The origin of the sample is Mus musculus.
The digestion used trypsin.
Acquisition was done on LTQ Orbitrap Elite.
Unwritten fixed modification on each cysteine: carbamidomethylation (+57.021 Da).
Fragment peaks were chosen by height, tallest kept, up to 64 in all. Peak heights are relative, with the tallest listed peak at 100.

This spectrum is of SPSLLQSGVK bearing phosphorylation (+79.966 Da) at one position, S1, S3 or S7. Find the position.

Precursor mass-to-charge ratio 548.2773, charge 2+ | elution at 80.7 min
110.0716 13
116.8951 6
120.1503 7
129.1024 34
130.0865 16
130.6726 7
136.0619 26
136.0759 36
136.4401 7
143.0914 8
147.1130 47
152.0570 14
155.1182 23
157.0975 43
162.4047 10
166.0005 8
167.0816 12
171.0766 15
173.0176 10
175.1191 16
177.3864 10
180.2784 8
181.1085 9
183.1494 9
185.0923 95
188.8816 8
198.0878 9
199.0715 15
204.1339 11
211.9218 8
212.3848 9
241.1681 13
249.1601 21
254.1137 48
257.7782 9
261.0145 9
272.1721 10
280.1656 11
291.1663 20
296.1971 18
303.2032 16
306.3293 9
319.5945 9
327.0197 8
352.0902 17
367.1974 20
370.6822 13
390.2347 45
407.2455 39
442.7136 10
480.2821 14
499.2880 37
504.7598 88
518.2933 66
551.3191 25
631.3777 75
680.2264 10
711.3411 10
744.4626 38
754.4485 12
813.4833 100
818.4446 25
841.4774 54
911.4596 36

S3 carries the modification: SPS(ph)LLQSGVK. S3 accounts for b2 at 185.0923, y9^2 at 504.7598 and y8 at 911.4596, which S1 cannot do. ion(s): y4 at 390.2347, y5 at 518.2933 and y6 at 631.3777 | fits: S3 | does not fit: S7.

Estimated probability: 0.99
Labelled peaks: 129.1024 = y1-18, 130.0865 = y1-17, 147.1130 = y1, 157.0975 = a2, 167.0816 = b2-18, 185.0923 = b2, 254.1137 = b3-98, 303.2032 = y3, 352.0902 = b3, 367.1974 = b4-98, 390.2347 = y4, 407.2455 = y8-98^2, 480.2821 = b5-98, 499.2880 = precursor-98^2, 504.7598 = y9^2, 518.2933 = y5, 631.3777 = y6, 744.4626 = y7, 813.4833 = y8-98, 911.4596 = y8